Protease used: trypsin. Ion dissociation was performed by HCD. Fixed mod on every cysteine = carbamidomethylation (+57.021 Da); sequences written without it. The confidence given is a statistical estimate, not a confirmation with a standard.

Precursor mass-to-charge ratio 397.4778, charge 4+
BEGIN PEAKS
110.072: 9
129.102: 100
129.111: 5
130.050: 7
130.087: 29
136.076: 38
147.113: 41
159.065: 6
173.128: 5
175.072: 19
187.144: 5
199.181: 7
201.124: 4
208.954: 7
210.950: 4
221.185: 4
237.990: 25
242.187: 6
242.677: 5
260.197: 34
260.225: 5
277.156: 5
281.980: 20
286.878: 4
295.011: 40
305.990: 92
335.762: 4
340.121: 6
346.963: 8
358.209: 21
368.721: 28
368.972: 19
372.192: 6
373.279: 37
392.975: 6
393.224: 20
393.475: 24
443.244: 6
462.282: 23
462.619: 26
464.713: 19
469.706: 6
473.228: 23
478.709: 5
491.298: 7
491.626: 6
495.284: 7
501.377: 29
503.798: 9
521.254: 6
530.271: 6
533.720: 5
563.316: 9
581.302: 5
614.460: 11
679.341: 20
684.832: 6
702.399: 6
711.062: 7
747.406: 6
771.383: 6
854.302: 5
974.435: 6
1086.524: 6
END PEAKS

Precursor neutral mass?
First m/z − 1.00728, then × 4: 1585.882 Da.

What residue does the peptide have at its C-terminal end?
The residue is lysine (K).

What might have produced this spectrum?
DSHKIDNYLKLLK (confidence 99%)

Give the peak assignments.
110.072 immonium H, 129.102 y1-H2O, 130.087 y1-NH3, 136.076 immonium Y, 147.113 y1, 175.072 a2, 187.144 y3 2+, 242.187 y2-H2O, 242.677 y4-NH3 2+, 260.197 y2, 340.121 b3, 346.963 y11 4+, 368.721 y12 4+, 368.972 y12 4+ isotope, 373.279 y3, 392.975 precursor-H2O 4+, 393.224 precursor-NH3 4+, 393.475 precursor-NH3 4+ isotope, 443.244 b11 3+, 462.282 y11 3+, 462.619 y11 3+ isotope, 478.709 b8-NH3 2+, 491.298 y12 3+, 495.284 y8-NH3 2+, 501.377 y4, 503.798 y8 2+, 581.302 b5, 614.460 y5, 1086.524 b9